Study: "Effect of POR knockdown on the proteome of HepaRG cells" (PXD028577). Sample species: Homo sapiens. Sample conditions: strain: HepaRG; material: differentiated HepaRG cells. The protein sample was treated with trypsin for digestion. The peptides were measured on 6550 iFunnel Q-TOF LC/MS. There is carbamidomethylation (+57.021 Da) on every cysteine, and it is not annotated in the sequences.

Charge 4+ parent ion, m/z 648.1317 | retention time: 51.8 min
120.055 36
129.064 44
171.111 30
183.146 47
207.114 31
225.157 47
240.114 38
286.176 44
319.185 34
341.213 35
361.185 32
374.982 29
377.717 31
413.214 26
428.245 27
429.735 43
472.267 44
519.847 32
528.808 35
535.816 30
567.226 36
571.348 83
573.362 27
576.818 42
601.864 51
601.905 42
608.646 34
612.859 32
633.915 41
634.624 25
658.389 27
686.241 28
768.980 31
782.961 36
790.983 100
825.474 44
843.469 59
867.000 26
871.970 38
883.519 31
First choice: VAVLGASGGIGQPLSLLLK(+43.01)NSPLVSR, possible
Measured neutral mass: 2588.498 Da
Assignments:
171.111,b2
286.176,y5(2+)
341.213,internal-AVLG
377.717,y7-H2O(2+)
472.267,y8(2+)
528.808,y9(2+)
571.348,y5
658.389,y6
825.474,b10